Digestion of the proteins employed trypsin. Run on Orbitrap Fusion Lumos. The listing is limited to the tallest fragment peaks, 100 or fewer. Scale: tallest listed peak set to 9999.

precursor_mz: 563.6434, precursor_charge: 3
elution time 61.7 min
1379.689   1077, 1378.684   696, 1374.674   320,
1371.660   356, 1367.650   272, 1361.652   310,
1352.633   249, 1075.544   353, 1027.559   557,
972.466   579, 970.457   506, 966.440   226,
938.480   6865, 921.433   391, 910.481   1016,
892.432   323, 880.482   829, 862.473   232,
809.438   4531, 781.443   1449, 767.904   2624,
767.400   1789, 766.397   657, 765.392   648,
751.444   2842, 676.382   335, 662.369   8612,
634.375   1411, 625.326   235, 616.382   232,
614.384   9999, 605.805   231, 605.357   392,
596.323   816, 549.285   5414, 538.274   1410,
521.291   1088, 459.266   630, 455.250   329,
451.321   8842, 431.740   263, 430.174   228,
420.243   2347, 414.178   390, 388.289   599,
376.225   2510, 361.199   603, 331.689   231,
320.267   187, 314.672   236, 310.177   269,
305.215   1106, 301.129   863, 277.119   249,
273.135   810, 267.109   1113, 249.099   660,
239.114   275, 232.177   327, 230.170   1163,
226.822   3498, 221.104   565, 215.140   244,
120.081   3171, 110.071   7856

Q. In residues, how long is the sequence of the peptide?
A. The peptide has 8 residues.

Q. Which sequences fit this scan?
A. [TMTpro]-DELFEHYK[TMTpro]
Assignment confidence: 99%

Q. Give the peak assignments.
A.
y2 614.384
y1 451.321
b3 662.369
imm(H) 110.071
b5 938.480
b2 549.285
b4 809.438
imm(F) 120.081
y3 751.444
y3^2 376.225
b1 420.243
a4 781.443
a3 634.375
b6^2 538.274
EH internal 267.109
whole tag 305.215
a2 521.291
a5 910.481
HY internal 301.129
y4 880.482
HY-CO internal 273.135
EH-H2O internal 249.099
y5 1027.559
FEH internal 414.178
b6 1075.544
EH-CO internal 239.114
y4-H2O^2 431.740
FE internal 277.119
y4-H2O 862.473
EHY internal 430.174

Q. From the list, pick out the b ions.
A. b1, b2, b3, b4, b5 and b6.

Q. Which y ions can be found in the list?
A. y1, y2, y3, y4 and y5.

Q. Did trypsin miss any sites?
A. The peptide contains none.

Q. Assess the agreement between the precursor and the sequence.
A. Using the theoretical m/z of 563.6428, one obtains an error of +1.0 ppm.